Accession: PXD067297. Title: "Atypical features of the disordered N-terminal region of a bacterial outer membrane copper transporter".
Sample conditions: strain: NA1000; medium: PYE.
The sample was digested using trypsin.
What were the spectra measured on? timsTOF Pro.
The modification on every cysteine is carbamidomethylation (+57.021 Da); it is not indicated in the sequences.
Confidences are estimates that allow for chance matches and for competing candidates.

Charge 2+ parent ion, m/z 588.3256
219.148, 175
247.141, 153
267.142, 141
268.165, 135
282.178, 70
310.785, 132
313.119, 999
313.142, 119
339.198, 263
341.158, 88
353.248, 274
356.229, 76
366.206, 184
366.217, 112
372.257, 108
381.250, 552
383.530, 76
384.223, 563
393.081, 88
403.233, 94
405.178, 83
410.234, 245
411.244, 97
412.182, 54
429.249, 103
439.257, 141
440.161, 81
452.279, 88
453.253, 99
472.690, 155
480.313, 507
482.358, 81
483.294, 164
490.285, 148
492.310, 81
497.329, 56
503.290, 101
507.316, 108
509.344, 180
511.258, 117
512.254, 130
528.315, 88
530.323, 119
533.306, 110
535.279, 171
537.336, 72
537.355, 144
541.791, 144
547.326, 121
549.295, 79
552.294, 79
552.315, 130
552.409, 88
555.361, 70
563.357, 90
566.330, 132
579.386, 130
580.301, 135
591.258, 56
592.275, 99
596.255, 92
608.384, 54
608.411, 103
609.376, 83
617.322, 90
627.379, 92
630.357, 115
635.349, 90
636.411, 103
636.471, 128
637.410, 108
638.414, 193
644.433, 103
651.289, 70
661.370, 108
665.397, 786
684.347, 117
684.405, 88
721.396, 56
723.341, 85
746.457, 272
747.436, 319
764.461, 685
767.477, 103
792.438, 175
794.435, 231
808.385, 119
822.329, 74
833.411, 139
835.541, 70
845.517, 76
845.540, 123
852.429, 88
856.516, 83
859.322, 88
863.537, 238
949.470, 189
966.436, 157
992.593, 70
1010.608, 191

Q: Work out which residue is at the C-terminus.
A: Methionine (M)

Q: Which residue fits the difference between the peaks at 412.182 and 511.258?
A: Delta = 99.076; match: valine (V) (residue mass 99.068).

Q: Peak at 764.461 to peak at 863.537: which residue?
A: A residue mass of 99.068, that of valine (V), matches the observed gap of 99.076.

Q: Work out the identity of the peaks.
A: 313.119 is y2, 412.182 is y3, 511.258 is y4, 792.438 is y7, 384.223 is b4, 552.315 is b6, 665.397 is b7, 764.461 is b8, 863.537 is b9, 1010.608 is b10, 267.142 is b3-H2O, 366.217 is b4-H2O, 535.279 is b6-NH3, 746.457 is b8-H2O, 747.436 is b8-NH3, 845.517 is b9-H2O, 992.593 is b10-H2O, 356.229 is a4, 835.541 is a9, 268.165 is internal VPA, 381.250 is internal VPAL

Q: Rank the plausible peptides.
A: QVGVPALVVFM(ox) 0.99